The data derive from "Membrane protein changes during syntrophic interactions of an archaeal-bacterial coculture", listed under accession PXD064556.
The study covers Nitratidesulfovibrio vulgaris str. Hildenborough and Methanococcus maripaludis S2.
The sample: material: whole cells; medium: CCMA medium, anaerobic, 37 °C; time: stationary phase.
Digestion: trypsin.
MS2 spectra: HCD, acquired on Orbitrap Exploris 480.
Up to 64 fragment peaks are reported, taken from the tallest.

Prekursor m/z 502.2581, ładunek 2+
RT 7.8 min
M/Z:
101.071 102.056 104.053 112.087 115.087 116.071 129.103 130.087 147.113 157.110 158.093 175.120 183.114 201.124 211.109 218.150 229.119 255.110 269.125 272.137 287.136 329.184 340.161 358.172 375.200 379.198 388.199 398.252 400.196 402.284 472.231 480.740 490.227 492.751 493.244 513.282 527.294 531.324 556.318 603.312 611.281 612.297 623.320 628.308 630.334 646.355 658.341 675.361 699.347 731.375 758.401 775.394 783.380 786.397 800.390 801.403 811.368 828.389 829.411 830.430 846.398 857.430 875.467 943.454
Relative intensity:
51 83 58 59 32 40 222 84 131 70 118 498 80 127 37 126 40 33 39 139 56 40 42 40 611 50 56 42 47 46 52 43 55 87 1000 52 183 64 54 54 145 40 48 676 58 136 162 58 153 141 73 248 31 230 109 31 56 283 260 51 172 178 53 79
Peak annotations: a1 (102.06) | immonium R-NH3 (112.09) | y1-H2O (157.11) | y1-NH3 (158.09) | y1 (175.12) | a2 (201.12) | b2-H2O (211.11) | b2 (229.12) | y6-H2O 2+ (379.20) | y6 2+ (388.20) | y3 (402.28) | prec-H2O 2+ (493.24) | y4 (531.32) | y5 (646.36) | y6 (775.39) | y7-NH3 (857.43)
Likeliest peptide: EVEDEVKR (confidence 90%)
Modified residues: none | Chemical formula: C41H70N12O17 | Cleavages seen: 5 of 7 | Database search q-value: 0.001 | Taxon: Nitratidesulfovibrio vulgaris | Precursor neutral mass: 1002.502 Da
Probably mixed in: RDQLDAER (2+, m/z 501.75): b2 (272.14) | y3 (375.20) | b3 (400.20) | y4 (490.23) | b4 (513.28) | y5 (603.31) | b5 (628.31) | b6 (699.35) | y6 (731.38) | b7 (828.39) | y7 (846.40)